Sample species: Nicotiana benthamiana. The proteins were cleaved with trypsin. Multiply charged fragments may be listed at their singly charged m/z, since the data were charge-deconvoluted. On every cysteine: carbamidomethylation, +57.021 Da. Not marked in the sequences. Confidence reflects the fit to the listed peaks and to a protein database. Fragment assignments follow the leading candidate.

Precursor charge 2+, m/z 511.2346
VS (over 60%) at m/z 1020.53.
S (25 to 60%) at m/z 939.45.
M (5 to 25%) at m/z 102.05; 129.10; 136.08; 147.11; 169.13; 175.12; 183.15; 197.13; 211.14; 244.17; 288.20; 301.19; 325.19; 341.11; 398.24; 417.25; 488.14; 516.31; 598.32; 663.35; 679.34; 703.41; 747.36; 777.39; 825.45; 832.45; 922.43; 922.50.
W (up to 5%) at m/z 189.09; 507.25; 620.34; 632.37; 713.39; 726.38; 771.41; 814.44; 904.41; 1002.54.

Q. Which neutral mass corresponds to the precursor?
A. With 1.00728 as the proton mass, (m/z − 1.00728) × 2 = 1020.455 Da.

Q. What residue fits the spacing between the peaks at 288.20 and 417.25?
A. A residue mass of 129.04, that of glutamate (E), matches the observed gap of 129.05.

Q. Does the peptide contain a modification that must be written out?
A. Yes. What should be reported: oxidation on M4.

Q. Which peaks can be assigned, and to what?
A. 175.12 = y1, 288.20 = y2, 417.25 = y3, 516.31 = y4, 663.35 = y5, 777.39 = y6, 713.39 = y6-CH4SO, 341.11 = b3-H2O, 488.14 = b4-H2O, 102.05 = a1

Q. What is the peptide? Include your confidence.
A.
  EDNM(ox)VEIR | 99%

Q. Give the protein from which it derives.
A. Importin subunit alpha (LOC104236794, A0A1U7XRK2, Nicotiana sylvestris), residues 30 to 37 (shared; other genes: 12).

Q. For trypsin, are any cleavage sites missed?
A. None.

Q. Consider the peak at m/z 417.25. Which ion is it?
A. Peak at m/z 417.25, assigned y3: the last 3 residues (EIR), charge 1+.